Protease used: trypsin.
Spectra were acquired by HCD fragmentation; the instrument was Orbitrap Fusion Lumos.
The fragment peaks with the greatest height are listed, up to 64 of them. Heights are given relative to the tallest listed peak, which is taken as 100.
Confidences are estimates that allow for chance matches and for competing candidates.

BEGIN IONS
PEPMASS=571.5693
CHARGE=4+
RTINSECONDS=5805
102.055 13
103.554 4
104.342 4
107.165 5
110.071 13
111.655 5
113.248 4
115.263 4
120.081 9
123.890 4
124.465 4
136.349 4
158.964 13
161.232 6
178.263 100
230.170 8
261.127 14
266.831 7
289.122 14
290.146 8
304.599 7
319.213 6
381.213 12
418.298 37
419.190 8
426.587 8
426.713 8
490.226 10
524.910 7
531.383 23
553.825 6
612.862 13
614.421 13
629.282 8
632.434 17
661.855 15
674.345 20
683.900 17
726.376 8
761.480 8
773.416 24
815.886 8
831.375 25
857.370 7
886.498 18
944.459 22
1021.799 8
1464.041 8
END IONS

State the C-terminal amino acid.
The residue is aspartate (D).

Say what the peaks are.
b1 at 418.298; y7 at 773.416; b2 at 531.383; y6 at 674.345; y8 at 886.498; b3 at 632.434; y12 2+ at 661.855; b3-H2O at 614.421; imm H at 110.071; imm E at 102.055; y4 at 490.226; y3 at 419.190; b4 at 761.480; y2 at 290.146; y13 2+ at 726.376

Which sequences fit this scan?
[TMTpro]-ILTEAEIDAHLVALAERD (secure, 99%)

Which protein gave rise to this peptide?
Proteasome subunit alpha type-6 (Psma6, Q9QUM9), residues 229 to 246.

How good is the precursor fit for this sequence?
From the calculated m/z, 571.5683, an error of +1.7 ppm follows.

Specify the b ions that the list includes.
b1, b2, b3 and b4.

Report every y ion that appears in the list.
y2, y3, y4, y6, y7, y8, y12 and y13.